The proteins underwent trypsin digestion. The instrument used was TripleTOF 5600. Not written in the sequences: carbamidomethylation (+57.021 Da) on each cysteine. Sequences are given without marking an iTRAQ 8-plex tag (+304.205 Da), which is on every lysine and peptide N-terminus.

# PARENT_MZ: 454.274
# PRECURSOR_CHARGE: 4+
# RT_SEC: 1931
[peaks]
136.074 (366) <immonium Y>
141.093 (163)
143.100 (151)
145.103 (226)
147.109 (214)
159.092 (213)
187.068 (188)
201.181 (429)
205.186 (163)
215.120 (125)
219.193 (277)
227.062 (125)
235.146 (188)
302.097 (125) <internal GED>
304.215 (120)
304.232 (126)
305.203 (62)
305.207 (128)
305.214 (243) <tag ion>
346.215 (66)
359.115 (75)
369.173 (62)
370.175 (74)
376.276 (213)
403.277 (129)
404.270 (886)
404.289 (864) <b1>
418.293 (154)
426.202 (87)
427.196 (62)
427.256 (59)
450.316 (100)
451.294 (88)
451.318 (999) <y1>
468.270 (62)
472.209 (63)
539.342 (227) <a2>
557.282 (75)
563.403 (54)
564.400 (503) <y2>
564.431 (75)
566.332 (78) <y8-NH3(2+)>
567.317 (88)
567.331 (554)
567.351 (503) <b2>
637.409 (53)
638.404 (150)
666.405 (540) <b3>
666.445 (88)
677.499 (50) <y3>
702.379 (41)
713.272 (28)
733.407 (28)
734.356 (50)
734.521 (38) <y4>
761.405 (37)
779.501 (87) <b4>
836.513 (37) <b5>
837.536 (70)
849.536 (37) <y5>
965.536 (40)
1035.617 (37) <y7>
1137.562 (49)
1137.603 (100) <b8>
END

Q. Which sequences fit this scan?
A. {"VYVIGEDGILK": "99%"}

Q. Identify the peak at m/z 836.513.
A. The identity of the m/z 836.513 peak is b5: the first 5 residues (VYVIG), charge 1+.

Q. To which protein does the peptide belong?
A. phosphoglycolate phosphatase (Ahy_B04g073612, A0A444ZQV2), residues 172 to 182; the same sequence is also encoded elsewhere (other genes: 1).

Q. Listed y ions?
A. y1, y2, y3, y4, y5 and y7.